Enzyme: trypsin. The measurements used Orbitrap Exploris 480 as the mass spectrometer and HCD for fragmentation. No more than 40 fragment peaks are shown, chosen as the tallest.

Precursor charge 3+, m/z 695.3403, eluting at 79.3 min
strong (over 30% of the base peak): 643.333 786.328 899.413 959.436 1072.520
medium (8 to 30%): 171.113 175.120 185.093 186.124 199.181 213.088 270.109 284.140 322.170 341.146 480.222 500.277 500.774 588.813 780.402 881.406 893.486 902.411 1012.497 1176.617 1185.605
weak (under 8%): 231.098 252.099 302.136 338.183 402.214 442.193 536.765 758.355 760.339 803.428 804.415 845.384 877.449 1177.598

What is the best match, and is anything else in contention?
DPGATTGGELLLGGSDPAHYR, 98%

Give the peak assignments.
{"y1": 175.120, "y2": 338.183, "y5": 643.333, "y5^2": 322.170, "y6": 758.355, "y8": 902.411, "y9": 959.436, "y9^2": 480.222, "y10": 1072.520, "y10^2": 536.765, "y11": 1185.605, "b2": 213.088, "b3": 270.109, "b4": 341.146, "b5": 442.193, "b9": 786.328, "b10": 899.413, "b11": 1012.497, "b3-H2O": 252.099, "b10-H2O": 881.406, "a2": 185.093, "internal-LG": 171.113}